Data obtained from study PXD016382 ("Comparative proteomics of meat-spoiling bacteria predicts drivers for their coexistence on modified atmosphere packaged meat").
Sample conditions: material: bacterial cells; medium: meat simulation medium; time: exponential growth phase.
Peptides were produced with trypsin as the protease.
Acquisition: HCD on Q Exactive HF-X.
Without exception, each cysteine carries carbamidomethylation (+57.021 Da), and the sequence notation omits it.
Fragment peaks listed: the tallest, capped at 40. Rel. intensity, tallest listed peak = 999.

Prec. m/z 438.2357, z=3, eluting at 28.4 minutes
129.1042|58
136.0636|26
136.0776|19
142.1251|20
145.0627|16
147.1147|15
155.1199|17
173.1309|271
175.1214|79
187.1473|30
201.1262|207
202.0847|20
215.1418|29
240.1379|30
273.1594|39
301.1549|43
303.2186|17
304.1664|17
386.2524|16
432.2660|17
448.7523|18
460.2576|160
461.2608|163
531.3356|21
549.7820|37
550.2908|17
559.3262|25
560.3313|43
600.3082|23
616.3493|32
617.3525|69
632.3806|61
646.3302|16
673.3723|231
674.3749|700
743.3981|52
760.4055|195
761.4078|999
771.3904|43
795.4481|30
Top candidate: LTSDTYTVEKR - 90%
Chemical formula: C56H93N15O21 | Precursor error: +13.9 ppm | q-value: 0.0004 | Neutral mass: 1311.685 Da | Residues whose order the peaks leave open: S3-D4
Fragment annotation: 136.0776 [immonium Y]; 175.1214 [y1]; 187.1473 [a2]; 215.1418 [b2]; 303.2186 [y2]; 432.2660 [y3]; 448.7523 [y7++]; 531.3356 [y4]; 549.7820 [y9++]; 600.3082 [y10++]; 632.3806 [y5]; 795.4481 [y6]
Further peaks fit a co-eluting peptide: ISGGVGVER (2+, m/z 437.25): 201.1262 [b2]; 304.1664 [y2]; 460.2576 [y4]; 559.3262 [y5]; 616.3493 [y6]; 673.3723 [y7]; 760.4055 [y8]